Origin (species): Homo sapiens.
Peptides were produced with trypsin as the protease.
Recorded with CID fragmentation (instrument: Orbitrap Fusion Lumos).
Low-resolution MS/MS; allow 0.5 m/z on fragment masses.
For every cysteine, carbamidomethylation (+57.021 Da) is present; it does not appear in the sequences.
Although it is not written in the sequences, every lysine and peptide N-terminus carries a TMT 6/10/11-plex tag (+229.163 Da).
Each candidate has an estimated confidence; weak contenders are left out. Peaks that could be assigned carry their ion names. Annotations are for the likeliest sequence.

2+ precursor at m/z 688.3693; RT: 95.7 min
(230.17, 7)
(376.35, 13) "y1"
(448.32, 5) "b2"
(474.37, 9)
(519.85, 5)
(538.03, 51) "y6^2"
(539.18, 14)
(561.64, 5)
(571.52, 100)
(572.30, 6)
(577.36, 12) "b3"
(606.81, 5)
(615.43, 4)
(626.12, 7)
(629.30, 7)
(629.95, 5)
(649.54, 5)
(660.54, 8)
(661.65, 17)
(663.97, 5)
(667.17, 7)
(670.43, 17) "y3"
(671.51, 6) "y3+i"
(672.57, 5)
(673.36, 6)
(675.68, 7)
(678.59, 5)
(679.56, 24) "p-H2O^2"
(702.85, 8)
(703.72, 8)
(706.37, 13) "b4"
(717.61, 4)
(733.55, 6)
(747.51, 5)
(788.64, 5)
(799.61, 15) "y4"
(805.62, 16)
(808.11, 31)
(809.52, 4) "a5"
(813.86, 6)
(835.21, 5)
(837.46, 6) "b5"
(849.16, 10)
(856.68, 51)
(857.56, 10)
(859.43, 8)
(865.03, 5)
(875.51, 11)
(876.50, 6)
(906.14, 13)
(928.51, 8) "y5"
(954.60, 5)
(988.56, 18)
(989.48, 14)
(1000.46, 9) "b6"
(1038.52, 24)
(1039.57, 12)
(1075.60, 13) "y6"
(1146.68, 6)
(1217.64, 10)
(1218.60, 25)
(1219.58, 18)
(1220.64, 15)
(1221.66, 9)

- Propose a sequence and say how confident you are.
  AFEEMYK
Conf.: secure, 99%
Other contenders: n/a

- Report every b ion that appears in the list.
  b2, b3, b4, b5 and b6.

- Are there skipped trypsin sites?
  No, none.

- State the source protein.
  Tudor domain-containing protein 7 (TDRD7, Q8NHU6), residues 364 to 370.

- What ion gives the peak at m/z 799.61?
  The peak at m/z 799.61 belongs to y4, i.e. the last 4 residues (EMYK), charge 1+.